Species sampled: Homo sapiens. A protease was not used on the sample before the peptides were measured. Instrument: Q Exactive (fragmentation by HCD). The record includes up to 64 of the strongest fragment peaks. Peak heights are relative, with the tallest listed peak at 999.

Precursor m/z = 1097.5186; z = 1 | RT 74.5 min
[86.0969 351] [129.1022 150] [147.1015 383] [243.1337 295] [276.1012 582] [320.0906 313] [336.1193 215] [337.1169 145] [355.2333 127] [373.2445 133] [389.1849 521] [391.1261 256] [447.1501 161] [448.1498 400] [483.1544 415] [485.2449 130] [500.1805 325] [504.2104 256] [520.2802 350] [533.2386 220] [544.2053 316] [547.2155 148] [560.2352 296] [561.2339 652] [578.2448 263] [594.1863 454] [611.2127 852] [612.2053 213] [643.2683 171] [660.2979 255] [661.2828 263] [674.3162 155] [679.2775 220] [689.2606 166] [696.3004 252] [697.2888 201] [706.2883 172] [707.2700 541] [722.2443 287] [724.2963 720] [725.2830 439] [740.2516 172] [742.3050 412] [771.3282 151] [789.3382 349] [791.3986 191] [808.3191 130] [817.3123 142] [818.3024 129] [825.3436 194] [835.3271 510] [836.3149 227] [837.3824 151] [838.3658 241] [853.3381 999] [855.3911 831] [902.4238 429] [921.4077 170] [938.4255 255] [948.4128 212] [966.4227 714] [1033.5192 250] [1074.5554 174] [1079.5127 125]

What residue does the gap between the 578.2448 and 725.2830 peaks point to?
The two peaks differ by 147.0382; this matches methionine (M) with oxidation, residue mass 147.0354.

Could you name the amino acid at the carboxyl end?
It is leucine or isoleucine (L/I).

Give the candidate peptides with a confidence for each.
IEYGDM(+15.99)QLI (almost certain, 99%)

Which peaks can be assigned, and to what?
86.0969 imm. L/I, 243.1337 b2, 320.0906 int GDM(+15.99), 336.1193 int YGD, 355.2333 y3-H2O, 373.2445 y3, 389.1849 int M(+15.99)QL, 391.1261 int DM(+15.99)Q, 448.1498 int GDM(+15.99)Q, 483.1544 int YGDM(+15.99), 504.2104 int DM(+15.99)QL, 520.2802 y4, 560.2352 b5-H2O, 578.2448 b5, 661.2828 b6-CH4SO, 674.3162 y6-H2O, 697.2888 a6, 707.2700 b6-H2O, 725.2830 b6, 789.3382 b7-CH4SO, 825.3436 a7, 835.3271 b7-H2O, 836.3149 b7-NH3, 837.3824 y7-H2O, 838.3658 y7-NH3, 853.3381 b7, 855.3911 y7, 902.4238 b8-CH4SO, 938.4255 a8, 948.4128 b8-H2O, 966.4227 b8, 1033.5192 precursor-CH4SO, 1079.5127 precursor-H2O

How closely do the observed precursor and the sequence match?
The theoretical m/z is 1097.5183, which gives an error of +0.2 ppm.